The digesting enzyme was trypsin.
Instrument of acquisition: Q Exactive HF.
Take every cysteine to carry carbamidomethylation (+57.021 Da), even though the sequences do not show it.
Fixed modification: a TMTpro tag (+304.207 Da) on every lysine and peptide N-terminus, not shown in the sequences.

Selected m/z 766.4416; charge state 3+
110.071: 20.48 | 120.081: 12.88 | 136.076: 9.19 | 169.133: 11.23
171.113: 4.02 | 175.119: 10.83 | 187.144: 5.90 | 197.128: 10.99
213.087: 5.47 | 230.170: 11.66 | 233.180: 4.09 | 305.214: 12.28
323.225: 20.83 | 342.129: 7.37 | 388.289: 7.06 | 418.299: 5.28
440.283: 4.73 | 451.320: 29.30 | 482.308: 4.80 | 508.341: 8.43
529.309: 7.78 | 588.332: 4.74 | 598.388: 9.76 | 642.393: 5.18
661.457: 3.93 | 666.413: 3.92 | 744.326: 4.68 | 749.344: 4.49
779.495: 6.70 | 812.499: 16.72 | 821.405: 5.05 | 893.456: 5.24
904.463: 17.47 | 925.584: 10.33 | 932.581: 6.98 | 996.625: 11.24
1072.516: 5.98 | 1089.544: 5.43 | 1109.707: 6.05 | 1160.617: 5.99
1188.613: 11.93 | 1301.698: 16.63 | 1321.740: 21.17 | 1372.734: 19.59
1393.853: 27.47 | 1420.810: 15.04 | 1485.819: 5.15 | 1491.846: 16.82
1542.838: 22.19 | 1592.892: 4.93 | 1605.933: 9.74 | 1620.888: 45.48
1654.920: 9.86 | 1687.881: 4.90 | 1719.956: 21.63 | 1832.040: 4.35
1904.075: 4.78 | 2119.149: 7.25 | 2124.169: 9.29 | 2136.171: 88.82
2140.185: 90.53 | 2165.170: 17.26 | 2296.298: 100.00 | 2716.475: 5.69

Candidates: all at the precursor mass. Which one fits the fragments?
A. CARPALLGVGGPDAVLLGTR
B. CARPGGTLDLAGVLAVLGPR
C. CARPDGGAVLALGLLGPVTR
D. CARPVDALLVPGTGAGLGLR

The peptide is CARPDGGAVLALGLLGPVTR (C). Count the b and y ions that match: 2 for A, 2 for B, 16 for C and 3 for D.

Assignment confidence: 99%
Annotation:
  1393.85 y15
  1542.84 b13
  1372.73 b11
  904.46 b5
  1491.85 y16-NH3
  812.50 y8
  1301.70 b10
  305.21 tag ion
  1188.61 b9
  996.63 y10
  175.12 y1
  925.58 y9
  1605.93 y17
  529.31 y5
  1109.71 y11
  1160.62 a9
  1072.52 b8-NH3
  1089.54 b8
  642.39 y6
  1485.82 b12